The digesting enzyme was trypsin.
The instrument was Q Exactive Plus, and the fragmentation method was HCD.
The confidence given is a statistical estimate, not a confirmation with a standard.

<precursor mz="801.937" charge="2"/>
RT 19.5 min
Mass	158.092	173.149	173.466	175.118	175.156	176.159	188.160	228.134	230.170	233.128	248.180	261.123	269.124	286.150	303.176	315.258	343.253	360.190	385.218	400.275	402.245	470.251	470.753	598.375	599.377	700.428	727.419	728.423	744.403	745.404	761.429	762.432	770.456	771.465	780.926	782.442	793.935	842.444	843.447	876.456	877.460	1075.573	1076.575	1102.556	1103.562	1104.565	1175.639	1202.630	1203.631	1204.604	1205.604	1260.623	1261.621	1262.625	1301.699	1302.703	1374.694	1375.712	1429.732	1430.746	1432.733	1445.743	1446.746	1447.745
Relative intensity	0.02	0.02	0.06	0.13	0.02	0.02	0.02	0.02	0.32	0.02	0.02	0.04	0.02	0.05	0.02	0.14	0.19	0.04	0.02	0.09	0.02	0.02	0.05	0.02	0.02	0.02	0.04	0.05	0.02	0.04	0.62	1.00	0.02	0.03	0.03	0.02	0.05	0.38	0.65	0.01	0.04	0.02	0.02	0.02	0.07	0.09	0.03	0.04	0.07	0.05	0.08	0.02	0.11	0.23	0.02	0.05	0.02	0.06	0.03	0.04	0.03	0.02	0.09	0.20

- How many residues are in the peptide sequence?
  Its length is 12 residues.

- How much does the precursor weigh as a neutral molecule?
  It is 1601.859 Da, since (m/z − 1.00728) × 2 gives that value.

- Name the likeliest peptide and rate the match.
  1) [+229.1629]-LGPTEDPYVVQR: 0.99

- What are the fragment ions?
  m/z 175.118: y1+ +R
m/z 303.176: y2+ +Q
m/z 402.245: y3+ +V
m/z 761.429: y6+ +PYV
m/z 876.456: y7+ +D
m/z 1260.623: y11+
m/z 343.253: b1+ +[+229.1629]-L
m/z 400.275: b2+ +G
m/z 598.375: b4+ +PT
m/z 727.419: b5+ +E
m/z 842.444: b6+ +D
m/z 1102.556: b8+ +PY
m/z 158.092: y1-NH3+
m/z 286.150: y2-NH3+
m/z 385.218: y3-NH3+
m/z 744.403: y6-NH3+
m/z 315.258: a1+
m/z 360.190: int(PYV)
m/z 230.170: whole tag

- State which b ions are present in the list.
  b1, b2, b4, b5, b6 and b8.

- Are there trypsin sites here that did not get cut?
  It has none.